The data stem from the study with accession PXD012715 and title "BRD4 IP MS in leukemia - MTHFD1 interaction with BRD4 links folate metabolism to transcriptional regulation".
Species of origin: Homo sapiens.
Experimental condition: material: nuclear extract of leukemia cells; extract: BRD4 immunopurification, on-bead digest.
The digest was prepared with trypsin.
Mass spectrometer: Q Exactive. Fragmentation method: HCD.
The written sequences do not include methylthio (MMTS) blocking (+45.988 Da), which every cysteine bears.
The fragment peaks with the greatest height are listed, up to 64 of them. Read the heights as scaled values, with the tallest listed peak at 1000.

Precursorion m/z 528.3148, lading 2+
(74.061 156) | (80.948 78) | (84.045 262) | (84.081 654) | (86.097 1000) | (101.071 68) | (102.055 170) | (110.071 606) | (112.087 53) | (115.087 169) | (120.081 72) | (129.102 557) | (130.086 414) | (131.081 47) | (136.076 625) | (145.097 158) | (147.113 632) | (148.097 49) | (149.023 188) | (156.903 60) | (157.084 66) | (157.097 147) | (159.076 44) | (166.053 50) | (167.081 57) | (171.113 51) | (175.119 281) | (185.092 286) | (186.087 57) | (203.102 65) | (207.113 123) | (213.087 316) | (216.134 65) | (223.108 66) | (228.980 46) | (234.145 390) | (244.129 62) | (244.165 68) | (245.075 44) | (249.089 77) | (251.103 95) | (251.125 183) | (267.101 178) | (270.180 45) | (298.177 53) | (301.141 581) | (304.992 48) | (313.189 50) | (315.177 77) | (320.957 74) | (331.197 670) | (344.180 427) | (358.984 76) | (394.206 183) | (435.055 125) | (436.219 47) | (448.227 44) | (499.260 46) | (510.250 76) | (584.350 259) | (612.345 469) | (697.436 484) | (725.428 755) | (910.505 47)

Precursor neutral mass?
1054.615 Da, obtained as 2 × (m/z − 1.00728).

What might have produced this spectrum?
SARPSILPSK
Reliability: firm
Could also be: none found

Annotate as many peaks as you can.
y1: 147.113
y2: 234.145
y3: 331.197
b2: 159.076
b3: 315.177
b5: 499.260
b6: 612.345
b7: 725.428
y1-H2O: 129.102
y1-NH3: 130.086
y2-H2O: 216.134
y3-H2O: 313.189
y5-H2O 2+: 270.180
a2: 131.081
a6: 584.350
a7: 697.436
int(PSI): 298.177
imm K-NH3: 84.081
imm L/I: 86.097
imm R-NH3: 112.087